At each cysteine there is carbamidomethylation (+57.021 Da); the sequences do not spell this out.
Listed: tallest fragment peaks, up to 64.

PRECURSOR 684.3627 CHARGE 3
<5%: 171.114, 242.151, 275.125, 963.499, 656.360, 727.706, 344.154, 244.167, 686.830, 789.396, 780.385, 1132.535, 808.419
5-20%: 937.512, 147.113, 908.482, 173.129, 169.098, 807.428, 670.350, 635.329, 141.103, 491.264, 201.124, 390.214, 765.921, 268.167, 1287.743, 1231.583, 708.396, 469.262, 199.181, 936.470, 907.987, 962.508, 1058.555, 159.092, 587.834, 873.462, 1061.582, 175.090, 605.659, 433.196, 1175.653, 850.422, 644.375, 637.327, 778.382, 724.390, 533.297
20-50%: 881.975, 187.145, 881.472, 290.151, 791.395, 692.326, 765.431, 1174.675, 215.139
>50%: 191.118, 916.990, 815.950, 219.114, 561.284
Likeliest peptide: AFAMTNQILVERSVTGWK [99%]
PTMs: none
Elemental formula: C92H147N25O26S
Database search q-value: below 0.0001
Protein match: Carbamoyl-phosphate synthase [ammonia], mitochondrial (Cps1, Q8C196)
Species: Mus musculus
Peak assignments:
mz,ion
147.113,y1
159.092,imm. W
173.129,internal VT-CO
191.118,a2
201.124,internal VT
219.114,b2
242.151,internal QI
290.151,b3
344.154,internal TNQ
390.214,y3
491.264,y4
587.834,y10 2+
644.375,y11 2+
765.431,y13 2+
807.428,y14-NH3 2+
815.950,y14 2+
881.472,y15 2+
881.975,y15 2+ 13C
907.987,y16-H2O 2+
908.482,y16-NH3 2+
916.990,y16 2+
962.508,y8
1061.582,y9
1174.675,y10
1287.743,y11

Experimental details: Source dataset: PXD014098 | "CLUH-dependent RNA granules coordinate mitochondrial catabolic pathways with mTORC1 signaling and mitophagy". The sample originates from Mus musculus. Sample details: material: primary hepatocytes; genotype: liver-specific Cluh knockout. Digested with trypsin. Run on Q Exactive, fragmented with HCD.